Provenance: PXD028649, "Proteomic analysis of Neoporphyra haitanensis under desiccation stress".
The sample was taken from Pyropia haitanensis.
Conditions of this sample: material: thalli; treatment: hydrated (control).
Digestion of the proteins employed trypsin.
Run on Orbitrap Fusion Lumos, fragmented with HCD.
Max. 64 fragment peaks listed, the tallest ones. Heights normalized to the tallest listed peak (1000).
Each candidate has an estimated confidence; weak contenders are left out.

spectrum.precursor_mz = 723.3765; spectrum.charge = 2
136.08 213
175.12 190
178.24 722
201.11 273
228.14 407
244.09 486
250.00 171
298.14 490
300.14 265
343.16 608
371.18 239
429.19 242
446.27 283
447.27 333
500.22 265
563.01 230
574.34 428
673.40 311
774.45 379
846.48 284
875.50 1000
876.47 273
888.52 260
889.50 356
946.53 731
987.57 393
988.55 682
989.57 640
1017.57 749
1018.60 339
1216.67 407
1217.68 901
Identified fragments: 175.12 is y1 | 446.27 is y4 | 673.40 is y7 | 774.45 is y8 | 875.50 is y9 | 946.53 is y10 | 1017.57 is y11 | 298.14 is b3 | 500.22 is b5 | 228.14 is int. VAG | 300.14 is int. APM | 371.18 is int. APMA
First choice: (ac)-SAPMAATTVAGAVTR (confidence 99%)
PTMs: acetylation on the N-terminus
Theoretical neutral mass: 1444.7344 Da
Bond coverage: 8 of 14
Protein match: Uncharacterized protein (I4F81_012515, A0ACC3CIR3)
Neutral mass: 1444.738 Da